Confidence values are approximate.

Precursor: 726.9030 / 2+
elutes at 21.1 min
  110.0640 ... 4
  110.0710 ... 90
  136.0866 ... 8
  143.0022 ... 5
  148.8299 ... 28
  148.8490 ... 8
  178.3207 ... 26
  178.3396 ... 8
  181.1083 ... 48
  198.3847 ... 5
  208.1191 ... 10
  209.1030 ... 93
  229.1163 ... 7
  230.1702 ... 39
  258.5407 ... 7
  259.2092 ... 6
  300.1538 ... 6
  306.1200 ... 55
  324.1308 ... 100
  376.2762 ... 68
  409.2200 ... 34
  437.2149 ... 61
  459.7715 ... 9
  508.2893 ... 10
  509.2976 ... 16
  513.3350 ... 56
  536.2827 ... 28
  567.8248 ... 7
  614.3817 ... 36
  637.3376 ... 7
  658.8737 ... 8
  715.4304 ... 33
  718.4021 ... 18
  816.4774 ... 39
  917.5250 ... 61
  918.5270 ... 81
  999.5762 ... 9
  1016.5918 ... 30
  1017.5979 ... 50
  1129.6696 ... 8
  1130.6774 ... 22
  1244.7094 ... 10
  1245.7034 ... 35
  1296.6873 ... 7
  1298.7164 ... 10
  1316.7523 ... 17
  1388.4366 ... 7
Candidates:
- HADIVTTTTHK[+229.1629] (firm, 99%)
Calculated mass: 1451.7935 Da; Bond coverage: 9 of 10; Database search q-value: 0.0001; Species: Homo sapiens
Peaks accounted for: b_3 (324.13); b_2 (209.10); H immonium (110.07); y_1 (376.28); b_4 (437.21); y_6 (917.53); y_2 (513.34); b_3-H2O (306.12); a_2 (181.11); whole tag (230.17); y_5 (816.48); y_3 (614.38); a_4 (409.22); y_4 (715.43); y_7 (1016.59); b_5 (536.28); a_5 (508.29); y_9 (1244.71); y_10-NH3 (1298.72); y_7-NH3 (999.58); y_8 (1129.67); int. DI (229.12); int. ADI (300.15)

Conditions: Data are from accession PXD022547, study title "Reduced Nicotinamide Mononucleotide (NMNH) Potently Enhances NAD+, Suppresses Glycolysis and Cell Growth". Sample origin: Homo sapiens. Sample details: material: cultured cells. The proteins underwent trypsin digestion. MS instrument: Orbitrap Fusion Lumos | fragmentation: HCD.